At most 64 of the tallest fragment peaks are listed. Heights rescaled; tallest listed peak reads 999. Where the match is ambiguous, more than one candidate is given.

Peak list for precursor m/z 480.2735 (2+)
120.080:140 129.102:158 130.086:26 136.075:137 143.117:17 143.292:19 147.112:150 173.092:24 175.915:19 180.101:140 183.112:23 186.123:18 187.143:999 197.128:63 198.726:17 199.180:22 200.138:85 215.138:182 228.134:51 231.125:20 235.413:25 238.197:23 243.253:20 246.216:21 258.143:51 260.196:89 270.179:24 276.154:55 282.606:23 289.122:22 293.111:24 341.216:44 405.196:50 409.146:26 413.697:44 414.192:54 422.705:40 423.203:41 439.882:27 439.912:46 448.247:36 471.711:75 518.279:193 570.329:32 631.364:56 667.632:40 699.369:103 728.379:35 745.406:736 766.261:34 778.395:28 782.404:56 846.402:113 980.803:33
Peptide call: TLNILEEK [confident]
Monoisotopic mass: 958.5335 Da; Precursor error: -1.1 ppm; Cleavages seen: 6 of 7; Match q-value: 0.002; Precursor neutral mass: 958.532 Da; Order not shown by the fragments: T1-L2
Fragment matches: y1 = 147.112 | y2 = 276.154 | y3 = 405.196 | y4 = 518.279 | y5 = 631.364 | y6 = 745.406 | b2 = 215.138 | y1-H2O = 129.102 | y1-NH3 = 130.086 | y2-H2O = 258.143 | y6-NH3 = 728.379 | b2-H2O = 197.128 | a2 = 187.143 | internal LN-CO = 200.138 | internal LN = 228.134 | internal LNI = 341.216

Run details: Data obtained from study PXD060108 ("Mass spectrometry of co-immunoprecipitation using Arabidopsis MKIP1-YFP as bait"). Source species: Arabidopsis thaliana. Co-immunoprecipitation with anti-YFP beads coupled to shotgun proteomics was used to identify proteins bound to the plastid protein MKIP1 in Arabidopsis lines expressing MKIP1-YFP, with untransformed wild-type (Col-0) plants as controls. Three independent experiments with multiple replicate plants were analysed separately. Conditions of this sample: strain: Col-0; extract: anti-YFP co-immunoprecipitate. The protease here was trypsin. The instrument was Q Exactive. Processing: isotope clusters collapsed and converted to charge 1; other peaks left as measured.